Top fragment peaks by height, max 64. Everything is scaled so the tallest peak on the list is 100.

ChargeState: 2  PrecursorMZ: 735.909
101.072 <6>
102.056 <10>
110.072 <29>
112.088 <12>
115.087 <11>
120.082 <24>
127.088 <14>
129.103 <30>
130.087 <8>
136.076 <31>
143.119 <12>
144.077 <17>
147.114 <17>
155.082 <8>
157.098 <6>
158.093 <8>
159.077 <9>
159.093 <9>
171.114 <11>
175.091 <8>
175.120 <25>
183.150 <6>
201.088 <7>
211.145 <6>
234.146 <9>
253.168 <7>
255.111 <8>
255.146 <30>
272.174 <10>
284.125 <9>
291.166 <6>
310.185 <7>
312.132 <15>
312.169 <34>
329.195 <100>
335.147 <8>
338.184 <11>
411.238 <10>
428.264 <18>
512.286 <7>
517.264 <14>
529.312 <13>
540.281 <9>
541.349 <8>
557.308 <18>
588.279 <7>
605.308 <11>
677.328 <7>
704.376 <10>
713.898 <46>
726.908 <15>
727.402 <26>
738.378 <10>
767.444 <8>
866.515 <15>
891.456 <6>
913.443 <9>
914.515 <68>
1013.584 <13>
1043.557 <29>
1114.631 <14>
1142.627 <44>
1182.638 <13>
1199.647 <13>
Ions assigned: 175.120 y1, 272.174 y2, 329.195 y3, 605.308 y5, 704.376 y6, 914.515 y8, 1043.557 y9, 159.077 b2, 428.264 b4, 557.308 b5, 767.444 b7, 866.515 b8, 1013.584 b9, 1142.627 b10, 1199.647 b11, 158.093 y1-NH3, 255.146 y2-NH3, 312.169 y3-NH3, 588.279 y5-NH3, 411.238 b4-NH3, 540.281 b5-NH3, 529.312 a5, 1114.631 a10, 726.908 prec-H2O++, 727.402 prec-NH3++, 127.088 internal-GP-CO, 143.119 internal-GI-CO, 155.082 internal-GP, 171.114 internal-GI, 183.150 internal-PI-CO, 211.145 internal-PI, 284.125 internal-EGP, 102.056 immonium E, 112.088 immonium R-NH3, 120.082 immonium F
Candidates, best first:
1. TGIREPIVFEGPR 0.99
Modifications: none | Elemental formula: C66H107N19O19 | Theoretical neutral mass: 1469.7991 Da | Explained intensity: 64% | From protein: protein disulfide-isomerase (PDI1, A0A1D8PR99) | Neutral mass: 1469.803 Da | Order not shown by the fragments: T1-G2, I3-R4, P6-I7

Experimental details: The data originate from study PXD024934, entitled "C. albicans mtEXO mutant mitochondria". Taxonomy: Candida albicans. Recorded for this sample: material: isolated mitochondria; extract: FASP trypsin digest. Digestion was done with trypsin. Precursors were fragmented using HCD; instrument: LTQ Orbitrap Elite.